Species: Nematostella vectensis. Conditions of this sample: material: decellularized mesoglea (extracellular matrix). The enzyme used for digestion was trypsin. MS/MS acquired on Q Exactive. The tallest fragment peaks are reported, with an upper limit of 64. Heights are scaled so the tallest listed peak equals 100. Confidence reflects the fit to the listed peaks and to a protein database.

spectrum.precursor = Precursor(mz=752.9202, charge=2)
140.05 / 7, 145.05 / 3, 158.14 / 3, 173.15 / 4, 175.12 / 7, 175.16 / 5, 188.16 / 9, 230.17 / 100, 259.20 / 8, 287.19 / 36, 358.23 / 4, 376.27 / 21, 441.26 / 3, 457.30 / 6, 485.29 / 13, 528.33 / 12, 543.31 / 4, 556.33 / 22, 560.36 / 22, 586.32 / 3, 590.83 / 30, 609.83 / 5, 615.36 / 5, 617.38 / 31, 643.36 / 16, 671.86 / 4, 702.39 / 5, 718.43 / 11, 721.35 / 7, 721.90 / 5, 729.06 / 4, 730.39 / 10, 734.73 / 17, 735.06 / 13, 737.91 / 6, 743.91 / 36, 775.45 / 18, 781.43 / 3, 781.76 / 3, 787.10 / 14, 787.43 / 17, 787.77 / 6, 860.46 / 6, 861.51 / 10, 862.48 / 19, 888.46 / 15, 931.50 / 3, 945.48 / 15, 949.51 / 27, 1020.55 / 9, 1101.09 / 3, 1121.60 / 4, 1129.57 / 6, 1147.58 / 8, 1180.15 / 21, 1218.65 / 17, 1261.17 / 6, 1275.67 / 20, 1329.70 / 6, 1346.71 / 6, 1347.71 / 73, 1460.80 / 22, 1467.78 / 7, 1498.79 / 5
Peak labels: 376.27 is y1, 560.36 is y3, 617.38 is y4, 718.43 is y5, 775.45 is y6, 862.48 is y7, 949.51 is y8, 1020.55 is y9, 1121.60 is y10, 1218.65 is y11, 609.83 is y11 2+, 287.19 is b1, 485.29 is b3, 556.33 is b4, 643.36 is b5, 730.39 is b6, 888.46 is b8, 945.48 is b9, 1129.57 is b11, 931.50 is y8-H2O, 259.20 is a1, 457.30 is a3, 528.33 is a4, 615.36 is a5, 702.39 is a6, 860.46 is a8, 743.91 is parent-H2O 2+, 230.17 is whole tag
Best match: (tmt)-GPTASSGTGPSK(tmt) - 99%
Elemental formula: C58[13C]8H111N15[15N]2O22; Theoretical neutral mass: 1503.8299 Da; Mass error: -2.7 ppm; Intensity explained: 58%; Cleavages seen: 10 of 11; Protein match: Uncharacterized protein (NEMVEDRAFT_v1g198667, A7RL30); Precursor neutral mass: 1503.826 Da; Order taken from the database: P10-S11